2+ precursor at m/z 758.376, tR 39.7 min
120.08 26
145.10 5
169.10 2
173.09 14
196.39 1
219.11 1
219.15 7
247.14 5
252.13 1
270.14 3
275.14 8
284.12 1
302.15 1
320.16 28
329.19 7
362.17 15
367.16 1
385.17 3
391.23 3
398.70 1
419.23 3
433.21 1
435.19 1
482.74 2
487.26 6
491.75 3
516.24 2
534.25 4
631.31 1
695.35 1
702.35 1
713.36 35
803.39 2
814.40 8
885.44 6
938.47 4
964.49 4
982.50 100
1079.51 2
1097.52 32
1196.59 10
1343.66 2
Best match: TAFVDPATPEGTPGR [99%]
Modifications: none | Calculated monoisotopic mass: 1514.7365 Da | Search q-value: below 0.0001 | Source protein: GA4 desaturase (SMACR_01528, A0A8S8ZZE0) | Protein's organism: Sordaria macrospora | Order taken from the database: T1-A2, P9-E10, G11-T12, P13-R15
Fragment assignments: y10 = 982.50, y7 = 713.36, y11 = 1097.52, b3 = 320.16, imm. F = 120.08, int(FVD) = 362.17, b2 = 173.09, y12 = 1196.59, y8 = 814.40, int(FV-CO) = 219.15, y3 = 329.19, y9 = 885.44, y5 = 487.26, int(FV) = 247.14, a2 = 145.10, b5 = 534.25, y10-H2O = 964.49, int(PAT) = 270.14, a4 = 391.23, y10++ = 491.75, b4 = 419.23, int(DPAT) = 385.17, y13 = 1343.66, y11-H2O = 1079.51, int(PA) = 169.10, y10-H2O++ = 482.74, b8 = 803.39, b5-H2O = 516.24, int(AF) = 219.11, int(AFVD) = 433.21, b7 = 702.35, int(PAT-H2O) = 252.13, b3-H2O = 302.15, b6 = 631.31, y7-H2O = 695.35, y8-H2O++ = 398.70, int(DPA) = 284.12

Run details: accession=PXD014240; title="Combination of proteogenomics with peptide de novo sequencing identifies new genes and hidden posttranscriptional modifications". The sample analysed here came from Sordaria macrospora. Sample conditions: strain: R19027 (wild type); genotype: wild type; genome: PRJNA391581; material: mycelium; time: 7 days; medium: BMM liquid medium; method: trypsin digestion, pH 8. Protease for the digest: trypsin.